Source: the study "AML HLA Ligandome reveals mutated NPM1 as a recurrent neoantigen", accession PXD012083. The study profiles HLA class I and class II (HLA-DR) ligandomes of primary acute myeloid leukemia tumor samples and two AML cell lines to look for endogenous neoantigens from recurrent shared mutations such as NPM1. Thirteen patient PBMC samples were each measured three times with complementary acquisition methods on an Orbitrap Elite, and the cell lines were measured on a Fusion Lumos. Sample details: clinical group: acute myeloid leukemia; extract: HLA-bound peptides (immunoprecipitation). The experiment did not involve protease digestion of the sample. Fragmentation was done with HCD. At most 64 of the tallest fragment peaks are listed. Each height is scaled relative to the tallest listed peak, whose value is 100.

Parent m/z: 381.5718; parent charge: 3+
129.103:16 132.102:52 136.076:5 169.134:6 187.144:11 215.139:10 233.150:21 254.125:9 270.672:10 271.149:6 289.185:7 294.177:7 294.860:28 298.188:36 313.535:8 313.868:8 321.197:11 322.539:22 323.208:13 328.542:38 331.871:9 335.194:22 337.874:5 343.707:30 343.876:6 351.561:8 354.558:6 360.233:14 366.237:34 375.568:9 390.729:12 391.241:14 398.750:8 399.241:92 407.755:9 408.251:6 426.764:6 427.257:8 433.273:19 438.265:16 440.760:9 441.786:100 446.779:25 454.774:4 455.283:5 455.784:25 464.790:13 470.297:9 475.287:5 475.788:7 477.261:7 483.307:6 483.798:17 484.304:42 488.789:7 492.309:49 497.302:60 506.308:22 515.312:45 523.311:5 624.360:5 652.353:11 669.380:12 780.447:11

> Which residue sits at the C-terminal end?
Leucine or isoleucine, symbol L/I.

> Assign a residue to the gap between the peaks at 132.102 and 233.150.
gap=101.048; residue=threonine (T); residue mass=101.048

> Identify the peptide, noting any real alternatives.
NRLREKLTL, confident, 99%

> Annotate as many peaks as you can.
y1 at 132.102; y2-H2O at 215.139; y2 at 233.150; b2-NH3 at 254.125; b4++ at 270.672; b2 at 271.149; b5++ at 335.194; p-H2O+++ at 375.568; b6-NH3++ at 390.729; b6++ at 399.241; b7-H2O++ at 446.779; b7++ at 455.784; b8-H2O++ at 497.302; b8++ at 506.308; b4-NH3 at 523.311; b5-NH3 at 652.353; b5 at 669.380; b6-NH3 at 780.447